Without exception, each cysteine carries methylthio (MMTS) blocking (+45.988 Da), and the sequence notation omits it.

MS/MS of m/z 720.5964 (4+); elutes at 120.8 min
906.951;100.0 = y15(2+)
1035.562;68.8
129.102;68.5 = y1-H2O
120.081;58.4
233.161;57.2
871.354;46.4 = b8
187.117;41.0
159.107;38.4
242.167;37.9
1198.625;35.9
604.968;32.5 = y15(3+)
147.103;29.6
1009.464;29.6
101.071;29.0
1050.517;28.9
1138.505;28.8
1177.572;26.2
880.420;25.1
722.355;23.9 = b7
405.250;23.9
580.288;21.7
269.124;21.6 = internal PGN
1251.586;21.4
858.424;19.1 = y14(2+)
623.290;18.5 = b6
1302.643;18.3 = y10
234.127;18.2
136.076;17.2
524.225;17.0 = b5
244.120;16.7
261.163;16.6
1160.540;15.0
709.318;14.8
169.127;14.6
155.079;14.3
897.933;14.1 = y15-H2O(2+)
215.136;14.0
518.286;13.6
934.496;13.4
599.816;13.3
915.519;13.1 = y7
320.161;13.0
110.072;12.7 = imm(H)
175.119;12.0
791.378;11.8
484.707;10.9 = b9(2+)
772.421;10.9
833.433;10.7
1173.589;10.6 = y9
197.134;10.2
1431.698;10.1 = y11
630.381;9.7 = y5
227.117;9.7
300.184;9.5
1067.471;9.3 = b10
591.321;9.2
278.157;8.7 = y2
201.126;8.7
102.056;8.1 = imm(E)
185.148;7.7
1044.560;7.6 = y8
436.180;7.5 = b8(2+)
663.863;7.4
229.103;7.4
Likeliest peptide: NNASHVVCPVPGNLEEEEWVRPVMK (prob. 99%)
Mods: only the fixed ones; Chemical formula: C124H195N35O38S3; Precursor mass error: +0.0 ppm; Matched intensity: 35%; From protein: SWI/SNF related BAF chromatin remodeling complex subunit C2 (SMARCC2, A0A8V1A2V3); Position in protein: 172-196; Order not shown by the fragments: N1-H5, G12-L14, W19-V20, R21-V23, M24-K25

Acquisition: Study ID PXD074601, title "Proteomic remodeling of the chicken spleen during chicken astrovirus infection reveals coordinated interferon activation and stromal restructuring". Taxon: Gallus gallus. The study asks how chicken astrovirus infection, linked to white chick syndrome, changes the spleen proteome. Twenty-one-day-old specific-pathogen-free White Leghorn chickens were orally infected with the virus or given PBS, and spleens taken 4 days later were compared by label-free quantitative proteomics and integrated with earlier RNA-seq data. Conditions of this sample: strain: specific-pathogen-free White Leghorn; material: spleen; time: 4 days post-infection. For digestion, trypsin was used. Instrument | Q Exactive.